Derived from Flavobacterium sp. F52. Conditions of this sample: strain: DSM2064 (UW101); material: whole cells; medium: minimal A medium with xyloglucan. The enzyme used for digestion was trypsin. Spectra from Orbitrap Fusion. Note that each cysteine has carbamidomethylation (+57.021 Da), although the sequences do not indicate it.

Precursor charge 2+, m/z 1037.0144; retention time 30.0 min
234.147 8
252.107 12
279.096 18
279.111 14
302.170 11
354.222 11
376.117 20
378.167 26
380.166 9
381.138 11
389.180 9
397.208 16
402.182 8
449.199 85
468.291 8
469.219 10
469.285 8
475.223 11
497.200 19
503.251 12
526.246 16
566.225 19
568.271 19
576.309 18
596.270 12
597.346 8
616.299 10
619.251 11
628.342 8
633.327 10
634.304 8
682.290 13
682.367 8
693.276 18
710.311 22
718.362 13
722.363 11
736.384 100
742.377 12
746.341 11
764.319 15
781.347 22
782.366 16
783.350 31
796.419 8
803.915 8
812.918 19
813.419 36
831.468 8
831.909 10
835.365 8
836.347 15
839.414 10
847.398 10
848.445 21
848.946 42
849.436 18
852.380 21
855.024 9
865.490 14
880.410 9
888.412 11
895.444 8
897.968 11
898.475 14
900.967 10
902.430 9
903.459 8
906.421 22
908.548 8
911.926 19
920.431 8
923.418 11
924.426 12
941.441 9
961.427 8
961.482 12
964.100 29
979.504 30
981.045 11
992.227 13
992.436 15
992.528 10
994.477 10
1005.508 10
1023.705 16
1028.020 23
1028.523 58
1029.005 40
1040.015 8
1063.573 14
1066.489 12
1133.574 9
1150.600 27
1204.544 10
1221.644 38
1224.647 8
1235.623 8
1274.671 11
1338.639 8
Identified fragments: 234.147 y2 +SK, 397.208 y3 +Y, 526.246 y4 +E, 736.384 y6 +PL, 992.528 y8 +QK, 1063.573 y9 +A, 1150.600 y10 +S, 1221.644 y11 +A, 682.367 y13^2 +AA, 812.918 y15^2 +FN, 848.445 y16^2 +A, 897.968 y17^2 +V, 979.504 y18^2 +Y, 279.096 b2 +DY, 378.167 b3 +V, 449.199 b4 +A, 596.270 b5 +F, 710.311 b6 +N, 781.347 b7 +A, 852.380 b8 +A, 923.418 b9 +A, 920.431 b17^2, 1133.574 y10-17, 1274.671 y12-18, 803.915 y15-18^2, 693.276 b6-17, 764.319 b7-17, 835.365 b8-17, 992.436 b10-18, 911.926 b17-17^2, 568.271 a5, 1028.020 prec-18^2, 1028.523 prec-17^2, 503.251 int PLEY, 813.419 y15^2 13C, 848.946 y16^2 13C, 898.475 y17^2 13C, 924.426 b9 13C
Call: DYVAFNAAASAQKPLEYSK [confident]
Modified residues: none; Mass error: -3.5 ppm; Matched intensity: 53%; Backbone bonds with an ion: 15 of 18